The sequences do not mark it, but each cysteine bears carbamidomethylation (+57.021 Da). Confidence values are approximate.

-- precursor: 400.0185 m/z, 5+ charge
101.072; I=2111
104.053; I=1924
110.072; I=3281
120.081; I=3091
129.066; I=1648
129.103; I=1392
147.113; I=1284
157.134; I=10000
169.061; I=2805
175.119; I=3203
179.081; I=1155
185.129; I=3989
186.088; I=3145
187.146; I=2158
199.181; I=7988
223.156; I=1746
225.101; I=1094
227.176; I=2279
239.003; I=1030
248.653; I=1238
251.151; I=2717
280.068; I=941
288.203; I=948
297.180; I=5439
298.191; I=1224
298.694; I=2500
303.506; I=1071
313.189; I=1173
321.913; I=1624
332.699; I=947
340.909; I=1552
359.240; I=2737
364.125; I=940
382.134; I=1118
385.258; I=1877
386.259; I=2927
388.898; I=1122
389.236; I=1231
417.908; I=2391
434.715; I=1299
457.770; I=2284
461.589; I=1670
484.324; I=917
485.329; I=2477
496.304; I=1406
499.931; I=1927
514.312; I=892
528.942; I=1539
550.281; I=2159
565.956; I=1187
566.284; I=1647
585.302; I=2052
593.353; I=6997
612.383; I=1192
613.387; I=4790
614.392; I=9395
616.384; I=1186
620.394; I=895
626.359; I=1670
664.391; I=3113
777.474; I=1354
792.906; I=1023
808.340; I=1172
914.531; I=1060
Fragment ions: 157.134 is int IA-CO, 199.181 is a2, 593.353 is y5, 297.180 is y5^2, 185.129 is int IA, 110.072 is H immonium, 175.119 is y1, 186.088 is int GQ, 664.391 is y6, 359.240 is y3, 251.151 is int HI, 417.908 is y11^3, 457.770 is y8^2, 227.176 is b2, 101.072 is Q immonium, 499.931 is y13^3, 104.053 is M immonium, 223.156 is int HI-CO, 461.589 is y12^3, 626.359 is y11^2, 528.942 is y14^3, 496.304 is y4, 777.474 is y7, 248.653 is y4^2, 389.236 is y10^3 13C, 388.898 is y10^3, 914.531 is y8, 792.906 is y14^2, 288.203 is y2, 332.699 is y6^2, 514.312 is y9^2
Call: LIGQSDMSHIHIAPHALR - 0.99
Mods: none; Elemental formula: C87H142N28O24S; Calculated monoisotopic mass: 1995.0472 Da; Explained intensity: 57%; Backbone bonds with an ion: 15 of 17; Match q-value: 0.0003; Neutral mass: 1995.056 Da

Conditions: Organism(s): Cohnella sp. Sample details: strain: 56 VKM B-36720; genome: JAZDQE000000000; material: culture supernatant (secretome); extract: in-gel tryptic digest. Enzyme: trypsin. Fragmentation: HCD; instrument: Q Exactive HF.